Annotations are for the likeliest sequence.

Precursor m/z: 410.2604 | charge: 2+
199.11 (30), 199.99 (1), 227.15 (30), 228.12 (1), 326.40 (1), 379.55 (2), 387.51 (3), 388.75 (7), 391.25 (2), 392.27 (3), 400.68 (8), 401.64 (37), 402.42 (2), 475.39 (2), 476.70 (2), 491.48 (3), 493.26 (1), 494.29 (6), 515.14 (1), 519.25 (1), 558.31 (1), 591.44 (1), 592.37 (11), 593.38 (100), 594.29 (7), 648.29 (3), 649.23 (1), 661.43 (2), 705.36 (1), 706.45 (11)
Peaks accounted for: 593.38: y(5), 401.64: parent-18^2, 227.15: b(2), 199.11: a(2), 706.45: y(6), 594.29: y(5) M+1, 494.29: y(4)
Top hit: ILVDVEK[Label:2H(4)] - fairly confident, 95%
Modified residues: a SILAC label on K7 | Calculated mass: 818.5051 Da | Precursor error: +1.4 ppm | Backbone bonds with an ion: 3 of 6 | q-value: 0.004 | Precursor neutral mass: 818.506 Da | Residues the ladder does not order: D4-K7

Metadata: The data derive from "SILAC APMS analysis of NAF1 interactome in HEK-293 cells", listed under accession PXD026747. The sample was obtained from Homo sapiens. Recorded for this sample: strain: Flp-In T-REx 293; material: cells; time: 3 h induction. For digestion, trypsin was used. The instrument was LTQ Orbitrap Elite. Fragment m/z values are accurate only to about 0.5.